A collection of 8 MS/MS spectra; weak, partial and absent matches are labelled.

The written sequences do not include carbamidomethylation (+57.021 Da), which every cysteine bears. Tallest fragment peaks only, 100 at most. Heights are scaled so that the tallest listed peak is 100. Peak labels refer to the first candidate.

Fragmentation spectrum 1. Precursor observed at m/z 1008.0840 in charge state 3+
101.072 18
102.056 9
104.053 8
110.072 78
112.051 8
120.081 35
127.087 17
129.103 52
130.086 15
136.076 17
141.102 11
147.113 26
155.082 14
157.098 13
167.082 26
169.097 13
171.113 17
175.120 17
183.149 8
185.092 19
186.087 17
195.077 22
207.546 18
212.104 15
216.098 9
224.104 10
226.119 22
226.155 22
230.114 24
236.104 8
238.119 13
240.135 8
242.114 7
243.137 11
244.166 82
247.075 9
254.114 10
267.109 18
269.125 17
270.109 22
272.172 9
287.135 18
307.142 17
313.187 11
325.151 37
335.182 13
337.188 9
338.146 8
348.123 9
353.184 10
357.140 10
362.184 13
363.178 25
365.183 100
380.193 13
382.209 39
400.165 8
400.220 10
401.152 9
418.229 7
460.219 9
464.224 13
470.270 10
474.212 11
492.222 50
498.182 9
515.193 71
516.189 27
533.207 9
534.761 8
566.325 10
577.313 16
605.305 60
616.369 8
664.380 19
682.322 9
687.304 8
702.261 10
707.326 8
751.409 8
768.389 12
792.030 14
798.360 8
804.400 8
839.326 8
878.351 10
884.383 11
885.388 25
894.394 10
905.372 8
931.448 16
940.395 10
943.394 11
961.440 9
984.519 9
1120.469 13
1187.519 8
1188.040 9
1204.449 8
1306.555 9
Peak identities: 147.113 y(1), 244.166 y(2), 682.322 y(6), 884.383 y(8), 943.394 y(17)++, 186.087 b(2), 287.135 b(3), 533.207 b(5), 1306.555 b(25)++, 129.103 y(1)-H2O, 130.086 y(1)-NH3, 226.155 y(2)-H2O, 313.187 y(3)-H3PO4, 157.098 y(3)-H3PO4++, 400.220 y(4)-H3PO4, 894.394 y(17)-H3PO4++, 269.125 b(3)-H2O, 270.109 b(3)-NH3, 400.165 b(4)-H2O, 401.152 b(4)-NH3, 515.193 b(5)-H2O, 516.189 b(5)-NH3, 878.351 b(9)-NH3, 1120.469 b(11)-NH3, 101.072 a(1), 224.104 int(PGS-H2O), 226.119 int(PGA), 242.114 int(PGS), 338.146 int(AHE), 348.123 int(TMD), 357.140 int(PGSD), 362.184 int(HEL-H2O), 363.178 int(PGAH), 380.193 int(HEL), 492.222 int(PGAHE), 605.305 int(PGAHEL), 102.056 imm. E, 104.053 imm. M, 110.072 imm. H, 136.076 imm. Y
Peptide: QGTMDPGAHELPGSDTEDHYSDAISS[Phospho]PK, probability 0.75 or QGTMDPGAHELPGSDTEDHYS[Phospho]DAISSPK, probability 0.05
Positional isomers that this scan does not fully resolve.

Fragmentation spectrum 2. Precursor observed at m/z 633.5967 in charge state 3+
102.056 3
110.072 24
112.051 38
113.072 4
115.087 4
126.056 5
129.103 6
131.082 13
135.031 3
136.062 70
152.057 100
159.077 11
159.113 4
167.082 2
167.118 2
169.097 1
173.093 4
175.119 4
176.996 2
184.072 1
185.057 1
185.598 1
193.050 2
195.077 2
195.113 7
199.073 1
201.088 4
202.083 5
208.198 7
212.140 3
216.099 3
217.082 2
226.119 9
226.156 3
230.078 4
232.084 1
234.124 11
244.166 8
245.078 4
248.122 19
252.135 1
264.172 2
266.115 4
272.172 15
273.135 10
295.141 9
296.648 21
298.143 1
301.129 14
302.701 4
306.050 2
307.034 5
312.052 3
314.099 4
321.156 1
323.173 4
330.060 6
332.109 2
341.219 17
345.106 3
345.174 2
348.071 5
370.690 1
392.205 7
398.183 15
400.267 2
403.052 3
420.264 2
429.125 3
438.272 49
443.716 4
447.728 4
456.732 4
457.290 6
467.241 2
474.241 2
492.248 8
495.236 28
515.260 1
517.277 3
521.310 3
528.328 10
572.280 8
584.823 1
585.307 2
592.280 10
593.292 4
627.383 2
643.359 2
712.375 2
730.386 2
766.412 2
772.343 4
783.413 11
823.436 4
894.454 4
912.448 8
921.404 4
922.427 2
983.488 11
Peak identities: 175.119 y(1), 272.172 y(2), 400.267 y(3), 457.290 y(4), 528.328 y(5), 643.359 y(6), 159.077 b(2), 712.375 y(7)-H3PO4, 783.413 y(8)-H3PO4, 392.205 y(8)-H3PO4++, 912.448 y(9)-H3PO4, 456.732 y(9)-H3PO4++, 983.488 y(10)-H3PO4, 492.248 y(10)-H3PO4++, 585.307 y(12)-H3PO4++, 131.082 a(2), 102.056 imm. E
Peptide: ASNDDESVAEAS[Phospho]DAGKPR, probability 0.90

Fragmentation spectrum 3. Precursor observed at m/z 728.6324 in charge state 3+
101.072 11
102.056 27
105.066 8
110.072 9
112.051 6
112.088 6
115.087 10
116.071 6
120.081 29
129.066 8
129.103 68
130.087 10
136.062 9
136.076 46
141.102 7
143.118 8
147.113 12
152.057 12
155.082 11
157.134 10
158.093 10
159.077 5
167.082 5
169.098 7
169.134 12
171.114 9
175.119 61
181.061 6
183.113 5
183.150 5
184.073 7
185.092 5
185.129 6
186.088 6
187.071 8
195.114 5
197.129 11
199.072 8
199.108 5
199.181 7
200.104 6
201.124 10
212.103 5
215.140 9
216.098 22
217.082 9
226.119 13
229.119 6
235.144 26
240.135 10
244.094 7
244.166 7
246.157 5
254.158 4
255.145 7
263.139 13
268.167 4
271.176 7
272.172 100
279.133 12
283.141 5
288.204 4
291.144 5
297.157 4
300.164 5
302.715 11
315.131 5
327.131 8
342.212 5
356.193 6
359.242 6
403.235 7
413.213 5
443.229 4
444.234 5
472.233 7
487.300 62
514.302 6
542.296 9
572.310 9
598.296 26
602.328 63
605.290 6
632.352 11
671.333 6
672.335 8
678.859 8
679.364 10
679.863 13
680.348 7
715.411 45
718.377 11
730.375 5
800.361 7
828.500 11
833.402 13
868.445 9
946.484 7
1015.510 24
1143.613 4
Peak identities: 175.119 y(1), 288.204 y(2), 359.242 y(3), 487.300 y(5), 602.328 y(6), 715.411 y(7), 828.500 y(8), 1143.613 y(11), 572.310 y(11)++, 263.139 b(2), 158.093 y(1)-NH3, 271.176 y(2)-NH3, 342.212 y(3)-NH3, 235.144 a(2), 200.104 int(GAA), 244.094 int(DGA), 315.131 int(DGAA), 102.056 imm. E, 112.088 imm. R-NH3, 136.076 imm. Y
Peptide: YVANS[Phospho]GS[Phospho]SDGEEIIDGAALR, probability 0.35 or YVANS[Phospho]GSS[Phospho]DGEEIIDGAALR, probability 0.30 or YVANSGS[Phospho]S[Phospho]DGEEIIDGAALR, probability 0.25
Positional isomers that this scan does not fully resolve.

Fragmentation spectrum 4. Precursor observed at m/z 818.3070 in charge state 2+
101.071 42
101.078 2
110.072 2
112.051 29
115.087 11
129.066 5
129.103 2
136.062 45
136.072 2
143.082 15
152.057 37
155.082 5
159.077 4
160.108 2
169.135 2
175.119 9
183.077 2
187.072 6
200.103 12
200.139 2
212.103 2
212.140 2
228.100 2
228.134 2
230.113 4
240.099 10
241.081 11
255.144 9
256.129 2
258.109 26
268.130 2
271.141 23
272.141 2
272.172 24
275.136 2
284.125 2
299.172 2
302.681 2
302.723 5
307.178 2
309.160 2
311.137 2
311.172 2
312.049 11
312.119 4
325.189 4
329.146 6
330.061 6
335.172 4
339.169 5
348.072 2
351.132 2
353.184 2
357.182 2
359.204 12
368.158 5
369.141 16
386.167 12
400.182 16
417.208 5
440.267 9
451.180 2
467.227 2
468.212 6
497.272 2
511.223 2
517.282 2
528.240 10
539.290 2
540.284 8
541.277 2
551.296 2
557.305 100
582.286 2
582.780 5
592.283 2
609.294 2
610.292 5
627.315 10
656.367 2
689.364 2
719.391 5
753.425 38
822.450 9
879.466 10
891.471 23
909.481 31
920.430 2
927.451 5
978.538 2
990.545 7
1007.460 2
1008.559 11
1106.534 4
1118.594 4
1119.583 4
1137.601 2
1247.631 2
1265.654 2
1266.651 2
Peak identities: 175.119 y(1), 272.172 y(2), 440.267 y(4), 187.072 b(2), 258.109 b(3), 255.144 y(2)-NH3, 551.296 y(5)-H2O, 609.294 y(6)-NH3, 240.099 b(3)-H2O, 159.077 a(2), 230.113 a(3)
Peptide: DAAPGT[Phospho]S[Phospho]SYGEPAPR, probability 0.45 or DAAPGT[Phospho]SS[Phospho]YGEPAPR, probability 0.25 or DAAPGTS[Phospho]S[Phospho]YGEPAPR, probability 0.15
Positional isomers that this scan does not fully resolve.

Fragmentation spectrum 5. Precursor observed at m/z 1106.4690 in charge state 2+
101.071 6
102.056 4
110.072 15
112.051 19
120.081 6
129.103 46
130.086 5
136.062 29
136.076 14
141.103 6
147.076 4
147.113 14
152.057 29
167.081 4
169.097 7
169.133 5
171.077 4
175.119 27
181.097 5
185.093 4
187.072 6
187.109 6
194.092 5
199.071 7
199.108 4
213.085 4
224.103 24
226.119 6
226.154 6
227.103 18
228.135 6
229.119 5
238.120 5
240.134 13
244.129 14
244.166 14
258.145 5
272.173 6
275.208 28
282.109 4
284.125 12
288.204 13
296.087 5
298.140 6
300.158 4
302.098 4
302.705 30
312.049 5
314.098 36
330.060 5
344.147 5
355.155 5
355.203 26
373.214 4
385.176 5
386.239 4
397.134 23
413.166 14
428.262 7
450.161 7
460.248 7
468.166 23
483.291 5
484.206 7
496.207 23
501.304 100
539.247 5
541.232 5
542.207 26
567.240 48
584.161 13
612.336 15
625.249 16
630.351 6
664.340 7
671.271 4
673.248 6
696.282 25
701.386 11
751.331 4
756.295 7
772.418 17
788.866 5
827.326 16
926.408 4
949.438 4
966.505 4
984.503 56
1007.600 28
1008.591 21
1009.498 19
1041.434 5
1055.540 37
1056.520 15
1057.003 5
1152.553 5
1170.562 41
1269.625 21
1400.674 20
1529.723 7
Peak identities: 147.113 y(1), 275.208 y(2), 501.304 y(4), 630.351 y(5), 701.386 y(6), 772.418 y(7), 984.503 y(9), 1055.540 y(10), 1170.562 y(11), 1269.625 y(12), 1400.674 y(13), 1529.723 y(14), 584.161 b(5), 129.103 y(1)-H2O, 130.086 y(1)-NH3, 386.239 y(3)-H2O, 483.291 y(4)-H2O, 612.336 y(5)-H2O, 1152.553 y(11)-H2O, 284.125 int(DAP), 298.140 int(AEP), 344.147 int(EDV), 484.206 int(PDAAE), 102.056 imm. E
Peptide: AT[Phospho]SEDVEMVDAPDAAEPEKK, probability 0.50 or ATS[Phospho]EDVEMVDAPDAAEPEKK, probability 0.45
Positional isomers that this scan does not fully resolve.

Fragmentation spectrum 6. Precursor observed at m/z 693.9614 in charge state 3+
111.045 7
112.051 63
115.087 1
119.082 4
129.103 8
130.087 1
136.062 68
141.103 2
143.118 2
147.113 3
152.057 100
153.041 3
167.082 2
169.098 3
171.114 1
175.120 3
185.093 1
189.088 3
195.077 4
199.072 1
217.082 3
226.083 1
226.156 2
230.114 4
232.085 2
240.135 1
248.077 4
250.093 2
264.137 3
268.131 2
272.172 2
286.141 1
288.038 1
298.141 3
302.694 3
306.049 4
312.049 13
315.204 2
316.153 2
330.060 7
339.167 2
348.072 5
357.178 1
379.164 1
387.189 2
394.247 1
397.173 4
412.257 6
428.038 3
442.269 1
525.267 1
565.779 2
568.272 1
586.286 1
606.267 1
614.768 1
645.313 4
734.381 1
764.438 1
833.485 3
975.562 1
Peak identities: 147.113 y(1), 315.204 y(3), 412.257 y(4), 230.114 b(2), 586.286 b(6), 129.103 y(1)-H2O, 130.087 y(1)-NH3, 394.247 y(4)-H2O, 614.768 y(12)-H3PO4++, 397.173 b(4)-NH3, 568.272 b(6)-H2O
Peptide: TQPSTAPAPPS[Phospho]DPSSS[Phospho]PPAK, probability 0.35 or TQPSTAPAPPSDPSS[Phospho]S[Phospho]PPAK, probability 0.25 or TQPSTAPAPPSDPS[Phospho]SS[Phospho]PPAK, probability 0.15 or TQPSTAPAPPS[Phospho]DPSS[Phospho]SPPAK, probability 0.10
Positional isomers that this scan does not fully resolve.

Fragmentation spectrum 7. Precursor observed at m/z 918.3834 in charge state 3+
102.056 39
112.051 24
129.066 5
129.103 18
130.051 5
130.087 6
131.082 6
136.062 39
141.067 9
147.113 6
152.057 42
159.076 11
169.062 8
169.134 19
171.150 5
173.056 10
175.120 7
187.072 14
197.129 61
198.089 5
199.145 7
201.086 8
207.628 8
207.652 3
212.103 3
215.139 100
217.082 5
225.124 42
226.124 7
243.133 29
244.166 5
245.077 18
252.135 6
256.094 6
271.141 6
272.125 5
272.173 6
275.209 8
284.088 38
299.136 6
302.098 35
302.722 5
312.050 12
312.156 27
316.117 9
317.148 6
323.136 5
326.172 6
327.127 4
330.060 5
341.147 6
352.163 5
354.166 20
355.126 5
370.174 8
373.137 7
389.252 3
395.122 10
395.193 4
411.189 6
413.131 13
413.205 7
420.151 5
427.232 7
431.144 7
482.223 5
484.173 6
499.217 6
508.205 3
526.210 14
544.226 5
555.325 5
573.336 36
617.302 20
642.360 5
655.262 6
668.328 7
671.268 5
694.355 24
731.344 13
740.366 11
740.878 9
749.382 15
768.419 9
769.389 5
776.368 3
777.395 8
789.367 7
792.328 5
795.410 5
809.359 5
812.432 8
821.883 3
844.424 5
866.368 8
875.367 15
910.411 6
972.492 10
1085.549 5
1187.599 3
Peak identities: 147.113 y(1), 275.209 y(2), 389.252 y(3), 573.336 y(5), 243.133 b(2), 544.226 b(5), 129.103 y(1)-H2O, 130.087 y(1)-NH3, 555.325 y(5)-H2O, 642.360 y(6)-H3PO4, 809.359 y(7)-H3PO4, 910.411 y(8)-H3PO4, 225.124 b(2)-H2O, 354.166 b(3)-H2O, 411.189 b(4)-H2O, 526.210 b(5)-H2O, 655.262 b(6)-H2O, 102.056 a(1), 215.139 a(2), 284.088 int(EGD-H2O), 299.136 int(PSN), 302.098 int(EGD), 312.156 int(PVD), 316.117 int(DEA), 317.148 int(GTGT), 373.137 int(GDEA), 413.205 int(TPVD), 427.232 int(PSNK), 431.144 int(EGDE)
Peptide: ELEGDEAGTGTPVDTSSVTS[Phospho]S[Phospho]PSNKK, probability 0.70 or ELEGDEAGTGTPVDTSSVT[Phospho]SS[Phospho]PSNKK, probability 0.10
Positional isomers that this scan does not fully resolve.

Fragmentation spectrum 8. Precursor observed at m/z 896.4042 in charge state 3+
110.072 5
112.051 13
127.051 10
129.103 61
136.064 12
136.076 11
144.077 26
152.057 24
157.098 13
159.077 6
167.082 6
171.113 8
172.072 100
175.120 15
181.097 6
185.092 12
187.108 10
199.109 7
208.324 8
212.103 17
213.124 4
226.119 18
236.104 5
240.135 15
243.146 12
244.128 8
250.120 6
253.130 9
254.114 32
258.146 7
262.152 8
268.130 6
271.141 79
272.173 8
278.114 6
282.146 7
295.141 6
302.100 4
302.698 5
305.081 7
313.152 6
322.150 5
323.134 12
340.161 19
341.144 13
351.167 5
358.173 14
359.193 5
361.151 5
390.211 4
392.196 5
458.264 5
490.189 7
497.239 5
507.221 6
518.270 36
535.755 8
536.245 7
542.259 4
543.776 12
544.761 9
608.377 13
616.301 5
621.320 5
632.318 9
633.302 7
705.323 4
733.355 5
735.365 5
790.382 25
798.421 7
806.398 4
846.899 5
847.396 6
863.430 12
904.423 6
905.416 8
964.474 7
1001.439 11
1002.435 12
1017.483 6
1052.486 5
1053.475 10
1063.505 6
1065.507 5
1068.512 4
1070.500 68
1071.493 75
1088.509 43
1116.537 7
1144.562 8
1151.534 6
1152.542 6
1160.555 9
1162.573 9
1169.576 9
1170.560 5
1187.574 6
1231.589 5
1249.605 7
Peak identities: 175.120 y(1), 262.152 y(2), 390.211 y(3), 518.270 y(5), 632.318 y(6), 733.355 y(7), 790.382 y(8), 904.423 y(9), 1088.509 y(11), 544.761 y(11)++, 1187.574 y(12), 172.072 b(2), 271.141 b(3), 358.173 b(4), 1070.500 y(11)-H2O, 1071.493 y(11)-NH3, 535.755 y(11)-H2O++, 536.245 y(11)-NH3++, 1169.576 y(12)-H2O, 1170.560 y(12)-NH3, 1017.483 y(20)-H3PO4++, 1116.537 y(22)-H3PO4++, 253.130 b(3)-H2O, 254.114 b(3)-NH3, 340.161 b(4)-H2O, 341.144 b(4)-NH3, 144.077 a(2), 243.146 a(3), 129.103 int(GV-CO), 157.098 int(GV), 159.077 int(TG), 167.082 int(SP-H2O), 171.113 int(PT-CO), 181.097 int(PT-H2O), 185.092 int(SP), 187.108 int(VS), 199.109 int(PT), 226.119 int(GVS-H2O), 240.135 int(EK-H2O), 244.128 int(GVS), 250.120 int(NY-CO), 258.146 int(EK), 278.114 int(NY), 542.259 int(PTTGAN), 136.076 imm. Y
Peptide: NGVSPTTGANYT[Phospho]EKVPSNGTNGAQSR, probability 0.45 or NGVSPTT[Phospho]GANYTEKVPSNGTNGAQSR, probability 0.45
Positional isomers that this scan does not fully resolve.

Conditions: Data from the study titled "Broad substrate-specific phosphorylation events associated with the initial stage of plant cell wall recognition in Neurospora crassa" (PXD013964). Sample from Neurospora crassa. Digestion protease: trypsin. For these measurements the instrument was Q Exactive.